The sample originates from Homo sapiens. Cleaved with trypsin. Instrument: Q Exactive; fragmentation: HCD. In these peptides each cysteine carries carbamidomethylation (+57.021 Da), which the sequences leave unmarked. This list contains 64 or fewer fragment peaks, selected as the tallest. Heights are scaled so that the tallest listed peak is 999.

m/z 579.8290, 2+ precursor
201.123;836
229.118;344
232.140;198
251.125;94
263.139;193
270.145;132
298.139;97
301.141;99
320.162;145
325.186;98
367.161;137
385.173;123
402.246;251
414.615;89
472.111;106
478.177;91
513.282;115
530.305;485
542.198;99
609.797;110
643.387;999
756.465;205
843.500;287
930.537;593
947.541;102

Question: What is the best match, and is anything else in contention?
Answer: DLSSLLQAVGR - 99%

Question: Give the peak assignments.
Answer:
* 232.14 = y2
* 402.25 = y4
* 530.31 = y5
* 643.39 = y6
* 756.47 = y7
* 843.50 = y8
* 930.54 = y9
* 229.12 = b2
* 513.28 = y5-17
* 298.14 = b3-18
* 385.17 = b4-18
* 201.12 = a2

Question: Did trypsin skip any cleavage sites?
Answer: None present.

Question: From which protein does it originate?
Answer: Exportin-6 (XPO6, Q96QU8), residues 556 to 566.

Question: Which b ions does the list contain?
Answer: b2.

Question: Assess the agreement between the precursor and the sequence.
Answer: The error is +2.6 ppm relative to the theoretical m/z of 579.8275.